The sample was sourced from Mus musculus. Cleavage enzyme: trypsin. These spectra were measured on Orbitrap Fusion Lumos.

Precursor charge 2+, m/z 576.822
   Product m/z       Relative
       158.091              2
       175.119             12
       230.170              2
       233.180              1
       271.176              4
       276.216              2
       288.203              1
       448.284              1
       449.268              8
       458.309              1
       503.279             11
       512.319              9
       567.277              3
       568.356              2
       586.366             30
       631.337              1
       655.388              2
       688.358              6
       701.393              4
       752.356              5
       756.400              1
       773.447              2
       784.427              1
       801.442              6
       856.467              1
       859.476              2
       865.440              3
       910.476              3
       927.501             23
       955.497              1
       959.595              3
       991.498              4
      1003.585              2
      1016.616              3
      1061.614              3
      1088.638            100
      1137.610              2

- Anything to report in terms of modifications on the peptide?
  Yes. To be listed: a TMTpro tag on the N-terminus and oxidation on M1.

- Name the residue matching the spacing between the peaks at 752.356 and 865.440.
  Observed 113.084, residue mass 113.084, matched to leucine or isoleucine (L/I).

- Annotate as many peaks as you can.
    158.091 y1-NH3
  175.119 y1
  271.176 y2-NH3
  288.203 y2
  458.309 y4
  503.279 b2-CH4SO
  567.277 b2
  586.366 y5
  631.337 b3-CH4SO
  688.358 b4-CH4SO
  701.393 y6
  752.356 b4
  801.442 b5-CH4SO
  865.440 b5

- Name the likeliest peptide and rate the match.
    (tmtpro)-M(ox)DQGILR (prob. 99%)

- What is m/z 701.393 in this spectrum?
  Assignment for m/z 701.393: y6, i.e. the last 6 residues (DQGILR), charge 1+.

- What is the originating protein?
  Platelet glycoprotein V (Gp5, O08742), residues 60 to 66.

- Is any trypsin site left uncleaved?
  No.